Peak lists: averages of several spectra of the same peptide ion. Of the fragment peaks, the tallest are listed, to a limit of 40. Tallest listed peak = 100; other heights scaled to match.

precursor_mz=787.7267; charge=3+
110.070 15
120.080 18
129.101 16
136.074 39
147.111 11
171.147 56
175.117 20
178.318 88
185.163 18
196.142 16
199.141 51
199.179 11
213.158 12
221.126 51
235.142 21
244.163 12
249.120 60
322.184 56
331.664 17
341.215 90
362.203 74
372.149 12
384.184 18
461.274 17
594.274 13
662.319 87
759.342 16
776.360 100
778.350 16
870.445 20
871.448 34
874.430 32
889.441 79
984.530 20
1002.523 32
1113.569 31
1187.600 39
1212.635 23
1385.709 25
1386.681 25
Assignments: y6 776.360 | internal LIN 341.215 | y5 662.319 | y7 889.441 | b3 362.203 | y2 322.184 | a2 171.147 | b2 199.141 | y10 1187.600 | immonium Y 136.074 | y8 1002.523 | y9-NH3 1113.569 | y12 1385.709 | y1 175.117 | y8-H2O 984.530 | immonium F 120.080 | internal PTGQ 384.184 | y5++ 331.664 | b4 461.274 | y6-NH3 759.342
Best candidate: VVYVCSPNNPTGQLINPQDFR
Assignment confidence: 99%
PTMs: none
Molecular formula: C104H161N29O32S
Matched intensity: 63%
Cleavages seen: 11 of 20
Protein: Histidinol-phosphate aminotransferase (hisC, P06986)
Residues: 149-169

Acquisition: The origin of the sample is Escherichia coli. The fragmentation method was HCD.